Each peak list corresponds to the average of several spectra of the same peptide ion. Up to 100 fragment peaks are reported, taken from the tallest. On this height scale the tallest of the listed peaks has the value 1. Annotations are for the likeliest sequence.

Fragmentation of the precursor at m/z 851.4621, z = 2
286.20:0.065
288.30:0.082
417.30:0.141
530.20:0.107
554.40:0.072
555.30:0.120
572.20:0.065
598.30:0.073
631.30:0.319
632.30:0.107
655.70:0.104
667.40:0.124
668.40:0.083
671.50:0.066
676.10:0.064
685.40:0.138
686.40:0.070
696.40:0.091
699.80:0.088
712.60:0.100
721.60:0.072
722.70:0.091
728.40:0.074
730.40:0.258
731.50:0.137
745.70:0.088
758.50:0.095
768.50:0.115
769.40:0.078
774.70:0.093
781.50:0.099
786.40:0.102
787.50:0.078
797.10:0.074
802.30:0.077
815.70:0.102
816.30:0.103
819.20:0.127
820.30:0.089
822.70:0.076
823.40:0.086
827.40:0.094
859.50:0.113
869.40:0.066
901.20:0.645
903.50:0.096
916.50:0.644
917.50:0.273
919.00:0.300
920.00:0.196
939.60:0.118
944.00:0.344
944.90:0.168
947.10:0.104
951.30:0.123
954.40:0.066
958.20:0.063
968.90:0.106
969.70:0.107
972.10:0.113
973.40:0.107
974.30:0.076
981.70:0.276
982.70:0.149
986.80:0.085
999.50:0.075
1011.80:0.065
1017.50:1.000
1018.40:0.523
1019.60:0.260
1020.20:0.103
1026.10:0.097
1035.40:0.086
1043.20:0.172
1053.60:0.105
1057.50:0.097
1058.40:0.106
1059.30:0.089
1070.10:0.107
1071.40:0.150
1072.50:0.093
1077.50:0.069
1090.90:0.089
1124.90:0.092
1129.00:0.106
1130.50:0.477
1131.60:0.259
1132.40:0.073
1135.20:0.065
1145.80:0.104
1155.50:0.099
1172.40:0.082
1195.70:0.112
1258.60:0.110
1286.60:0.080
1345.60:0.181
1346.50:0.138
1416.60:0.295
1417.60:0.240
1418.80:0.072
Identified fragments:
* 288.30 = y(2) +LR
* 417.30 = y(3) +E
* 530.20 = y(4) +L
* 631.30 = y(5) +T
* 730.40 = y(6) +V
* 859.50 = y(7) +E
* 916.50 = y(8) +G
* 1017.50 = y(9) +T
* 1130.50 = y(10) +I
* 1258.60 = y(11) +Q
* 1345.60 = y(12) +S
* 1416.60 = y(13) +A
* 286.20 = b(2) +WV
* 572.20 = b(5) +ASQ
* 685.40 = b(6) +I
* 786.40 = b(7) +T
* 1071.40 = b(10) +GEV
* 1172.40 = b(11) +T
* 999.50 = y(9)-H2O
* 554.40 = b(5)-H2O
* 555.30 = b(5)-NH3
* 667.40 = b(6)-H2O
* 954.40 = b(9)-H2O
* 1155.50 = b(11)-NH3
* 632.30 = y(5) iso1
* 686.40 = b(6) iso1
* 731.50 = y(6) iso1
* 917.50 = y(8) iso1
* 1018.40 = y(9) iso1
* 1072.50 = b(10) iso1
* 1131.60 = y(10) iso1
* 1346.50 = y(12) iso1
* 1417.60 = y(13) iso1
Peptide matches:
1. WVASQITGEVTLELR: 99%
Mods: none
Cleavages seen: 12 of 14
Taxon: Escherichia coli
Residues the ladder does not order: W1-V2, L14-R15

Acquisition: Organism: Escherichia coli. Fragmentation | CID. The fragment scans are low resolution (about ±0.5 m/z).